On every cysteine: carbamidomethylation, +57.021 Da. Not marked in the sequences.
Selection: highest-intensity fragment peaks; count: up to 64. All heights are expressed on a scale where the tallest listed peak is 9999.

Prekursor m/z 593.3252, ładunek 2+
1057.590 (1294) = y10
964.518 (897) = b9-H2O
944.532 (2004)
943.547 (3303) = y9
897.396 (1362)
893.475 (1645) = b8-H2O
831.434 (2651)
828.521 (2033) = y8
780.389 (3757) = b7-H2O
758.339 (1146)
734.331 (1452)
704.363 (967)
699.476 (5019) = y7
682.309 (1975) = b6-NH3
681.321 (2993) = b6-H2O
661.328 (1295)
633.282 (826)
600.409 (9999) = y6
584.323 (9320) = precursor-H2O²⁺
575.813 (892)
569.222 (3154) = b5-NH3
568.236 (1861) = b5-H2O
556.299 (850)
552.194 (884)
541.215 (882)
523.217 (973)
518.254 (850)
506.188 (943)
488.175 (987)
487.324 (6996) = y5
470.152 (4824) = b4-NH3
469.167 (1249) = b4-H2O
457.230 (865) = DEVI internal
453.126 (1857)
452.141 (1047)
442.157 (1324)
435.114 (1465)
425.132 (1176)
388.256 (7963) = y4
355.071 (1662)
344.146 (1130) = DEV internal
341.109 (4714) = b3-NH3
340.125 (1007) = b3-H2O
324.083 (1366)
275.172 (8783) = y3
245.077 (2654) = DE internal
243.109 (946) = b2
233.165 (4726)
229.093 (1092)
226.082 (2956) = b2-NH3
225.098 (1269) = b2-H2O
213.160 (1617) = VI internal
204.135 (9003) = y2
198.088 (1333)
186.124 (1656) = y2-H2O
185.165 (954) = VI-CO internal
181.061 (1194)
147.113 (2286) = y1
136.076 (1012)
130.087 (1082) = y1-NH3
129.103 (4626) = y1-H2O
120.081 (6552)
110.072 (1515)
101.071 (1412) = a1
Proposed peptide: QNDEVIVLAGK (99%)
Precursor mass error: -3.6 ppm; Explained intensity: 71%; Cleavages seen: 10 of 10; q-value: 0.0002; Source protein: Large ribosomal subunit protein uL24 (rplX, Q9KNZ5); Protein positions: 7-17; Precursor neutral mass: 1184.636 Da; Stretches of unproven order: none
Likely interfering peptide: FINNFDKYTDNAEGK (3+), giving y5 at 518.254, y6 at 633.282, y7 at 734.331, y8 at 897.396

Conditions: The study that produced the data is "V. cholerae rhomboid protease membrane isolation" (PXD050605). The origin of the sample is Vibrio cholerae O1 biovar El Tor str. N16961. Experimental condition: strain: N16961; material: membrane fraction; fraction: gel band 10. For digestion, trypsin was used. Instrument = Orbitrap Fusion Lumos.